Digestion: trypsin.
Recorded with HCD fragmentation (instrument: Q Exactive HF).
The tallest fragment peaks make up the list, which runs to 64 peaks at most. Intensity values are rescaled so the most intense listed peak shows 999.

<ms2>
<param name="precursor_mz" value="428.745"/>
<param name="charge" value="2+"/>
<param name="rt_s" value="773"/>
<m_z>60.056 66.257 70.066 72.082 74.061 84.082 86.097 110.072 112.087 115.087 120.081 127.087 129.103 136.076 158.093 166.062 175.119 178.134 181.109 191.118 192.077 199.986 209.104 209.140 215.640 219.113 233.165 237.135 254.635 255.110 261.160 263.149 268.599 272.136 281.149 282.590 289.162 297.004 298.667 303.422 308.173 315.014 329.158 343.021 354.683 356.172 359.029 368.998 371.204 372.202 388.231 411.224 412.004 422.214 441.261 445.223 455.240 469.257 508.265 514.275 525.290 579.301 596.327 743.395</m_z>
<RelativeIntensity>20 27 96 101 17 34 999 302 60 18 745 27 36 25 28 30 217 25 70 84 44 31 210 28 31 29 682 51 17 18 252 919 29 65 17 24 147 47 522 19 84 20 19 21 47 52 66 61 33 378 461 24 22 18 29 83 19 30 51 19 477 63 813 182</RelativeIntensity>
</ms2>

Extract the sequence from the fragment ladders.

For the precursor at m/z 428.745 in charge state 2+, the neutral mass is 855.475 Da.

The y ladder begins at 19.018 (water plus a proton) and is read from the C-terminus:
y1 175.119: +156.101 = R
y2 289.162: +114.043 = N
y3 388.231: +99.069 = V
y4 525.290: +137.059 = H
y5 596.327: +71.037 = A
y6 743.395: +147.068 = F
From: last y ion; to: whole peptide (MH+); difference: 113.09 = L/I

Stepping through the b ions from the N-terminus, beginning from a proton (1.007):
b2 261.160: +260.153 = maybe F + L/I; order not shown
b4 469.257: +208.097 = maybe A + H; order not shown
From: last b ion; to: whole peptide (MH+ - H2O); difference: 369.22 = an open gap

The assignment is LFAHVNR, and calculation gives its mass as 855.472 Da. The ladders do not distinguish L from I.

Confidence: confident
Identified fragments:
ion	m/z
y1	175.119
y2	289.162
y3	388.231
y4	525.290
y4++	263.149
y5	596.327
y5++	298.667
y6	743.395
y6++	372.202
b2	261.160
b4	469.257
y1-NH3	158.093
y2-NH3	272.136
y3-NH3	371.204
y4-NH3	508.265
y4-NH3++	254.635
y5-NH3	579.301
a2	233.165
a4	441.261
internal AH-CO	181.109
internal FA-CO	191.118
internal AH	209.104
internal HV-CO	209.140
internal FA	219.113
internal HV	237.135
internal AHV	308.173
internal FAH	356.172
internal AHVN	422.214
internal FAHV	455.240
V immonium	72.082
L/I immonium	86.097
H immonium	110.072
R-NH3 immonium	112.087
F immonium	120.081